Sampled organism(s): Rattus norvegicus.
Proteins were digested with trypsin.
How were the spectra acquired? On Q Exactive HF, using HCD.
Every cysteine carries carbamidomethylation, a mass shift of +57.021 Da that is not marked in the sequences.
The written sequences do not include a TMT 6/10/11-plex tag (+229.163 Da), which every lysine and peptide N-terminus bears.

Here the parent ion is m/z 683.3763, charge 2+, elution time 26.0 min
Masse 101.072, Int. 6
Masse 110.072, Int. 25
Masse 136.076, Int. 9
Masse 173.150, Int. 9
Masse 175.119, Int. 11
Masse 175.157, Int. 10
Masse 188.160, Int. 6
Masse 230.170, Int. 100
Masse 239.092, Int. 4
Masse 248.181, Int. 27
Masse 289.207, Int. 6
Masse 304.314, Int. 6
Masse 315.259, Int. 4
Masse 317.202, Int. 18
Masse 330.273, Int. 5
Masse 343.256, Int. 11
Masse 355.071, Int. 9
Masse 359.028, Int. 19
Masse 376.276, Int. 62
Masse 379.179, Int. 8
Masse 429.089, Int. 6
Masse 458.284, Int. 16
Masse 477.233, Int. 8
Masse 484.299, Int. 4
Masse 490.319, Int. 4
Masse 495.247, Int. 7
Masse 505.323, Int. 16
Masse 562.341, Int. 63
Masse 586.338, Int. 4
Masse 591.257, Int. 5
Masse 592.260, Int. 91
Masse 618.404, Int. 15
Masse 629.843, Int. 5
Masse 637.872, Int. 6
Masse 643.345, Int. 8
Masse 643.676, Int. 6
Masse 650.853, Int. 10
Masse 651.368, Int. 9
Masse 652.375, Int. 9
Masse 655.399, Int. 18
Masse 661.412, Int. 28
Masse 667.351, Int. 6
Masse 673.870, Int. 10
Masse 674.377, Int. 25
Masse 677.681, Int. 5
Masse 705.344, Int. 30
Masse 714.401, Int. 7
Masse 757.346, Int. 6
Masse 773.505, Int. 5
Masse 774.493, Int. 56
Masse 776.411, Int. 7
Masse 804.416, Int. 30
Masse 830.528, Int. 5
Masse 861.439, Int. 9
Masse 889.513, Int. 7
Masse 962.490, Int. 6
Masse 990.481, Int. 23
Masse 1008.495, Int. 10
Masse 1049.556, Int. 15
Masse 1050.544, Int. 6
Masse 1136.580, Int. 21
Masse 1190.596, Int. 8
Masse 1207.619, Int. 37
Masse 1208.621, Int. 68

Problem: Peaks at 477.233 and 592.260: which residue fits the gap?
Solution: It works out to 115.027, which fits aspartate (D) (residue mass 115.027).

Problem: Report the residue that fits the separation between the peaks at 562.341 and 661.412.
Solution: The gap amounts to 99.071; the matching residue is valine (V) at residue mass 99.068.

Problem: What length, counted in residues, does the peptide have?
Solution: The peptide has 8 residues.

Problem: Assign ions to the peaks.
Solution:
376.276  y1
505.323  y2
562.341  y3
661.412  y4
774.493  y5
889.513  y6
1049.556  y7
317.202  b1
477.233  b2
592.260  b3
705.344  b4
804.416  b5
861.439  b6
990.481  b7
289.207  a1
674.377  precursor-18^2
230.170  whole tag

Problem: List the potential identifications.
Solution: SCDLVGEK
Confidence in the match: confident

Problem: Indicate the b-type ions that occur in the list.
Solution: b1, b2, b3, b4, b5, b6 and b7.

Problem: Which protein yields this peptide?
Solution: Cation-dependent mannose-6-phosphate receptor (M6pr, Q6AY20), residues 32 to 39.